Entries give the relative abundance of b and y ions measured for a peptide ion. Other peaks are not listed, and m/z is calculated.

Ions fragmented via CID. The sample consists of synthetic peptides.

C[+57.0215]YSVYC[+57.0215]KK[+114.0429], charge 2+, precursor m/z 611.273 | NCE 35
Ion at 261.1557, int. 70 <y1>
Ion at 324.1013, int. 350 <b2>
Ion at 389.2507, int. 100 <y2>
Ion at 406.2102, int. 50 <y5(2+)>
Ion at 411.1333, int. 330 <b3>
Ion at 449.7262, int. 50 <y6(2+)>
Ion at 481.1989, int. 20 <b7(2+)>
Ion at 510.2017, int. 280 <b4>
Ion at 531.2579, int. 300 <y7(2+)>
Ion at 549.2814, int. 360 <y3>
Ion at 673.2650, int. 60 <b5>
Ion at 712.3447, int. 999 <y4>
Ion at 811.4131, int. 300 <y5>
Ion at 833.2957, int. 80 <b6>
Ion at 898.4451, int. 929 <y6>
Ion at 961.3906, int. 10 <b7>
Ion at 1061.5084, int. 50 <y7>

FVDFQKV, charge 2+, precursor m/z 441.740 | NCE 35
Ion at 246.1812, int. 40 <y2>
Ion at 247.1441, int. 320 <b2>
Ion at 362.1711, int. 70 <b3>
Ion at 374.2398, int. 50 <y3>
Ion at 383.2001, int. 50 <b6(2+)>
Ion at 509.2395, int. 10 <b4>
Ion at 521.3082, int. 80 <y4>
Ion at 636.3351, int. 999 <y5>
Ion at 637.2980, int. 340 <b5>
Ion at 735.4036, int. 40 <y6>
Ion at 765.3930, int. 70 <b6>

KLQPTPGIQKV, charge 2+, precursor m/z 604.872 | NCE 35
Ion at 242.1863, int. 140 <b2>
Ion at 246.1812, int. 180 <y2>
Ion at 370.2449, int. 310 <b3>
Ion at 371.7265, int. 50 <y7(2+)>
Ion at 374.2398, int. 60 <y3>
Ion at 418.2554, int. 20 <b8(2+)>
Ion at 420.2529, int. 20 <y8(2+)>
Ion at 467.2976, int. 20 <b4>
Ion at 484.2822, int. 20 <y9(2+)>
Ion at 487.3239, int. 40 <y4>
Ion at 540.8242, int. 40 <y10(2+)>
Ion at 544.3453, int. 20 <y5>
Ion at 546.3322, int. 70 <b10(2+)>
Ion at 568.3453, int. 260 <b5>
Ion at 641.3981, int. 430 <y6>
Ion at 722.4196, int. 220 <b7>
Ion at 742.4457, int. 50 <y7>
Ion at 835.5036, int. 450 <b8>
Ion at 839.4985, int. 999 <y8>
Ion at 963.5622, int. 759 <b9>
Ion at 967.5571, int. 80 <y9>
Ion at 1080.6411, int. 210 <y10>
Ion at 1091.6571, int. 20 <b10>

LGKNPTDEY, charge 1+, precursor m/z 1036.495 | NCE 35
Ion at 413.2507, int. 190 <b4>
Ion at 426.1507, int. 10 <y3>
Ion at 510.3035, int. 20 <b5>
Ion at 527.1984, int. 20 <y4>
Ion at 611.3511, int. 50 <b6>
Ion at 624.2512, int. 709 <y5>
Ion at 726.3781, int. 450 <b7>
Ion at 738.2941, int. 320 <y6>
Ion at 855.4207, int. 999 <b8>
Ion at 866.3890, int. 240 <y7>
Ion at 923.4105, int. 60 <y8>

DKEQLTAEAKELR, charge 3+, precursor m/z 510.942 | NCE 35
Ion at 175.1190, int. 61 <y1>
Ion at 209.1264, int. 91 <y3(2+)>
Ion at 244.1292, int. 76 <b2>
Ion at 273.1739, int. 45 <y4(2+)>
Ion at 288.2030, int. 530 <y2>
Ion at 308.6925, int. 575 <y5(2+)>
Ion at 358.1847, int. 30 <b6(2+)>
Ion at 373.1718, int. 121 <b3>
Ion at 408.7323, int. 136 <y7(2+)>
Ion at 417.2456, int. 318 <y3>
Ion at 458.2245, int. 30 <b8(2+)>
Ion at 459.2562, int. 212 <y8(2+)>
Ion at 493.7431, int. 151 <b9(2+)>
Ion at 501.2303, int. 61 <b4>
Ion at 515.7982, int. 106 <y9(2+)>
Ion at 545.3406, int. 212 <y4>
Ion at 557.7906, int. 30 <b10(2+)>
Ion at 579.8275, int. 272 <y10(2+)>
Ion at 614.3144, int. 91 <b5>
Ion at 616.3777, int. 227 <y5>
Ion at 622.3119, int. 363 <b11(2+)>
Ion at 644.3488, int. 999 <y11(2+)>
Ion at 678.8539, int. 45 <b12(2+)>
Ion at 708.3963, int. 30 <y12(2+)>
Ion at 715.3621, int. 30 <b6>
Ion at 745.4203, int. 121 <y6>
Ion at 786.3992, int. 45 <b7>
Ion at 816.4574, int. 106 <y7>
Ion at 915.4418, int. 121 <b8>
Ion at 917.5051, int. 106 <y8>
Ion at 986.4789, int. 30 <b9>
Ion at 1030.5891, int. 30 <y9>

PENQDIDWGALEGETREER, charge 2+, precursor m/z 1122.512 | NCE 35
Ion at 341.1456, int. 30 <b3>
Ion at 433.2041, int. 20 <y3>
Ion at 469.2041, int. 80 <b4>
Ion at 584.2311, int. 180 <b5>
Ion at 690.3529, int. 120 <y5>
Ion at 697.3151, int. 40 <b6>
Ion at 716.8444, int. 719 <y12(2+)>
Ion at 774.3578, int. 20 <y13(2+)>
Ion at 812.3421, int. 539 <b7>
Ion at 830.8999, int. 789 <y14(2+)>
Ion at 876.4170, int. 240 <y7>
Ion at 888.4134, int. 40 <y15(2+)>
Ion at 906.4134, int. 10 <b16(2+)>
Ion at 952.4427, int. 20 <y16(2+)>
Ion at 970.9347, int. 20 <b17(2+)>
Ion at 998.4214, int. 20 <b8>
Ion at 1005.4596, int. 20 <y8>
Ion at 1009.4641, int. 460 <y17(2+)>
Ion at 1055.4429, int. 10 <b9>
Ion at 1073.9855, int. 20 <y18(2+)>
Ion at 1189.5808, int. 20 <y10>
Ion at 1239.5641, int. 20 <b11>
Ion at 1246.6022, int. 40 <y11>
Ion at 1368.6067, int. 60 <b12>
Ion at 1432.6815, int. 999 <y12>
Ion at 1547.7085, int. 20 <y13>
Ion at 1554.6707, int. 20 <b14>
Ion at 1660.7925, int. 70 <y14>
Ion at 1940.8621, int. 50 <b17>

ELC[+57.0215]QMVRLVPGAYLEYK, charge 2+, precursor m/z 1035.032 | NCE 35
Ion at 310.1761, int. 30 <y2>
Ion at 439.2187, int. 20 <y3>
Ion at 552.3028, int. 40 <y4>
Ion at 613.8228, int. 10 <b10(2+)>
Ion at 662.2637, int. 10 <b5>
Ion at 715.3661, int. 60 <y5>
Ion at 759.3838, int. 10 <b13(2+)>
Ion at 786.4033, int. 20 <y6>
Ion at 833.9529, int. 10 <y14(2+)>
Ion at 843.4247, int. 30 <y7>
Ion at 880.4471, int. 10 <b15(2+)>
Ion at 913.9682, int. 50 <y15(2+)>
Ion at 917.4332, int. 70 <b7>
Ion at 940.4775, int. 709 <y8>
Ion at 970.5103, int. 90 <y16(2+)>
Ion at 1129.5857, int. 999 <b9>
Ion at 1152.6299, int. 20 <y10>
Ion at 1226.6384, int. 20 <b10>
Ion at 1283.6599, int. 20 <b11>
Ion at 1308.7311, int. 30 <y11>
Ion at 1354.6970, int. 110 <b12>
Ion at 1407.7994, int. 20 <y12>
Ion at 1517.7604, int. 70 <b13>
Ion at 1538.8400, int. 10 <y13>
Ion at 1630.8444, int. 80 <b14>
Ion at 1759.8870, int. 180 <b15>
Ion at 1922.9503, int. 20 <b16>

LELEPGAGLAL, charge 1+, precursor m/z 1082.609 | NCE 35
Ion at 485.2606, int. 10 <b4>
Ion at 598.3559, int. 999 <y7>
Ion at 639.3348, int. 10 <b6>
Ion at 710.3719, int. 100 <b7>
Ion at 727.3985, int. 60 <y8>
Ion at 767.3934, int. 90 <b8>
Ion at 840.4825, int. 50 <y9>
Ion at 880.4775, int. 509 <b9>
Ion at 951.5146, int. 559 <b10>

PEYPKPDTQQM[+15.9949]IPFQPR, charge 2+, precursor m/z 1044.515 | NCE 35
Ion at 390.1660, int. 59 <b3>
Ion at 615.3137, int. 118 <b5>
Ion at 644.3515, int. 911 <y5>
Ion at 737.3614, int. 176 <y12(2+)>
Ion at 757.4355, int. 88 <y6>
Ion at 801.4089, int. 118 <y13(2+)>
Ion at 827.3934, int. 235 <b7>
Ion at 849.9352, int. 999 <y14(2+)>
Ion at 904.4709, int. 59 <y7>
Ion at 931.4669, int. 823 <y15(2+)>
Ion at 995.9882, int. 59 <y16(2+)>
Ion at 1032.5295, int. 59 <y8>
Ion at 1056.4996, int. 59 <b9>
Ion at 1160.5881, int. 29 <y9>
Ion at 1261.6357, int. 353 <y10>
Ion at 1331.5936, int. 29 <b11>
Ion at 1444.6777, int. 235 <b12>
Ion at 1473.7155, int. 676 <y12>
Ion at 1698.8632, int. 88 <y14>
Ion at 1816.8574, int. 29 <b15>

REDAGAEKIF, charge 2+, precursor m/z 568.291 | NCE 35
Ion at 279.1703, int. 60 <y2>
Ion at 401.1779, int. 120 <b3>
Ion at 407.2653, int. 30 <y3>
Ion at 429.2092, int. 40 <b8(2+)>
Ion at 472.2150, int. 190 <b4>
Ion at 485.7513, int. 999 <b9(2+)>
Ion at 529.2365, int. 20 <b5>
Ion at 536.3079, int. 20 <y4>
Ion at 600.2736, int. 110 <b6>
Ion at 729.3162, int. 320 <b7>
Ion at 735.4036, int. 60 <y7>
Ion at 857.4112, int. 330 <b8>